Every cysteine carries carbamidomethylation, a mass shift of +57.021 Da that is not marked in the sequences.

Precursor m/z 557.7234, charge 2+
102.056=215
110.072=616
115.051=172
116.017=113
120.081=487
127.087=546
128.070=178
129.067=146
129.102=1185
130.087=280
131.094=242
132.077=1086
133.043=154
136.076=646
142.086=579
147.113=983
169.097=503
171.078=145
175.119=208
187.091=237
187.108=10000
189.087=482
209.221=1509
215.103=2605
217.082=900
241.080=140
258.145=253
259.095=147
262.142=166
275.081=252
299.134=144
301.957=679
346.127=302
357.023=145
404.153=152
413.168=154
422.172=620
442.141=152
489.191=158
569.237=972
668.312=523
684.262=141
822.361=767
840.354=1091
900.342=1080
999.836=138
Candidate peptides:
1. NCGDVFCDK [high]
Formula: C44H67N13O17S2; Calculated mass: 1113.4219 Da; Precursor mass error: +9.2 ppm; Matched intensity: 21%; Neutral mass: 1113.432 Da
Ion assignments:
120.081  imm(F)
129.102  y1-H2O
130.087  y1-NH3
133.043  imm(C(cam))
147.113  y1
262.142  y2
275.081  b2
422.172  y3
569.237  y4
668.312  y5
840.354  y7

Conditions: Sample source (organism): Arabidopsis thaliana. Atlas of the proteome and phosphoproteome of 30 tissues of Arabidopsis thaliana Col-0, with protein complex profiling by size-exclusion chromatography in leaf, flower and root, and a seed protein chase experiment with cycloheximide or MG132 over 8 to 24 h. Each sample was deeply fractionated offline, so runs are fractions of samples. Digestion was done with trypsin. MS instrument: Q Exactive HF | fragmentation: HCD.